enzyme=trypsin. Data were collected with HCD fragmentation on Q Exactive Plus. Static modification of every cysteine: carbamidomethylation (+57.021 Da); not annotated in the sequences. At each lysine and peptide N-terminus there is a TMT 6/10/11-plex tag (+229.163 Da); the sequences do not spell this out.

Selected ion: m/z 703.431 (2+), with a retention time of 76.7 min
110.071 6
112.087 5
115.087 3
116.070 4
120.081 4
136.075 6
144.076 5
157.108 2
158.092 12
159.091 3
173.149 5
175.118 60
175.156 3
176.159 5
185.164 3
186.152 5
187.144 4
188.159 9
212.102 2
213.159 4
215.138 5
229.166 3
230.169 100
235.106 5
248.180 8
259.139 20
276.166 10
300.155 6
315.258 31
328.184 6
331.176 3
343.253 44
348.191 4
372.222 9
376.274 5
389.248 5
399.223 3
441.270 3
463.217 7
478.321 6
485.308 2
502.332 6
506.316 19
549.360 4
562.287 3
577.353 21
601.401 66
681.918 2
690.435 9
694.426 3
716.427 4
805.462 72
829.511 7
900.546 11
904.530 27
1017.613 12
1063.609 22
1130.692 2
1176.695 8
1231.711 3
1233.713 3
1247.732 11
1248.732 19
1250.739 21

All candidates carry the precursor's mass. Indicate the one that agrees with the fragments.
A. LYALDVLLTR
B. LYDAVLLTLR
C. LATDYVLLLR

A fits best. Counting the matched b and y ions gives 17 for A, 9 for B and 3 for C.

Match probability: 0.99
Ion assignments: 175.118 = y1; 276.166 = y2; 389.248 = y3; 502.332 = y4; 601.401 = y5; 716.427 = y6; 829.511 = y7; 900.546 = y8; 1063.609 = y9; 343.253 = b1; 506.316 = b2; 577.353 = b3; 690.435 = b4; 805.462 = b5; 904.530 = b6; 1017.613 = b7; 1130.692 = b8; 157.108 = y1-H2O; 158.092 = y1-NH3; 259.139 = y2-NH3; 372.222 = y3-NH3; 485.308 = y4-NH3; 315.258 = a1; 478.321 = a2; 549.360 = a3; 694.426 = prec-H2O 2+; 185.164 = int VL-CO; 187.144 = int LT-CO; 213.159 = int VL; 215.138 = int LT; 235.106 = int YA; 300.155 = int ALD; 328.184 = int LDV; 348.191 = int YAL; 399.223 = int ALDV; 441.270 = int LDVL; 463.217 = int YALD; 112.087 = R-NH3 immonium; 136.075 = Y immonium; 230.169 = cleaved tag